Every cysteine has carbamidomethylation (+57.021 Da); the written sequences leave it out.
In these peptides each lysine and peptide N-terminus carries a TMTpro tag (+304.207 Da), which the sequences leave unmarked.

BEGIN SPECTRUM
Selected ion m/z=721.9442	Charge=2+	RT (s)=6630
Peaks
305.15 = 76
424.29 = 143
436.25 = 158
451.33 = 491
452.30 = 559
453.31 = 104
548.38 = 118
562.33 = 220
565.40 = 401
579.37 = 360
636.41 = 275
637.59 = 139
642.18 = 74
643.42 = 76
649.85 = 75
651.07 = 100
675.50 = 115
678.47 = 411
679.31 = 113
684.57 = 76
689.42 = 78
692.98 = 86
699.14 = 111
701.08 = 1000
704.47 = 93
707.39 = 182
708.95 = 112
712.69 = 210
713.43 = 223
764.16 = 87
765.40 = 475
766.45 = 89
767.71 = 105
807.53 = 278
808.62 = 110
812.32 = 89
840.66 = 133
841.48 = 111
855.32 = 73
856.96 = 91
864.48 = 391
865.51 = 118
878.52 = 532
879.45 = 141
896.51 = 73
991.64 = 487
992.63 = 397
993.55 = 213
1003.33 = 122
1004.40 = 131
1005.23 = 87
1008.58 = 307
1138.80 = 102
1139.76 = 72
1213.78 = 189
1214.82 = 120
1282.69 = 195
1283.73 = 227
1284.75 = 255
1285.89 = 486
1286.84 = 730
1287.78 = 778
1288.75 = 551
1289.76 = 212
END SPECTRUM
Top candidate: FIAEVQK (confident, 99%)
Formula: C55[13C]14H113N11[15N]4O17
Precursor error: -3.6 ppm
Explained intensity: 40%
Bond coverage: 6 of 6
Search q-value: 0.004
Protein match: Melanoma-associated antigen D1 (MAGED1, Q9Y5V3)
Location: 650-656
Taxon: Homo sapiens
Ions assigned: 424.29 -> a1; 451.33 -> y1; 452.30 -> b1; 453.31 -> b1 iso1; 562.33 -> y2-NH3; 565.40 -> b2; 579.37 -> y2; 636.41 -> b3; 637.59 -> b3 iso1; 678.47 -> y3; 679.31 -> y3 iso1; 765.40 -> b4; 766.45 -> b4 iso1; 807.53 -> y4; 808.62 -> y4 iso1; 864.48 -> b5; 865.51 -> b5 iso1; 878.52 -> y5; 879.45 -> y5 iso1; 991.64 -> y6

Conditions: Derived from Homo sapiens. Conditions of this sample: strain: HEK293A; material: cells; extract: streptavidin pulldown of biotinylated proteins; multiplexed conditions: Galphaq(Q209L)-TurboID, Galphaq(wild type)-TurboID, TurboID-CaaX control. For digestion, trypsin was used. Precursors were fragmented using CID; instrument: Orbitrap Fusion. Fragment m/z values are accurate only to about 0.5.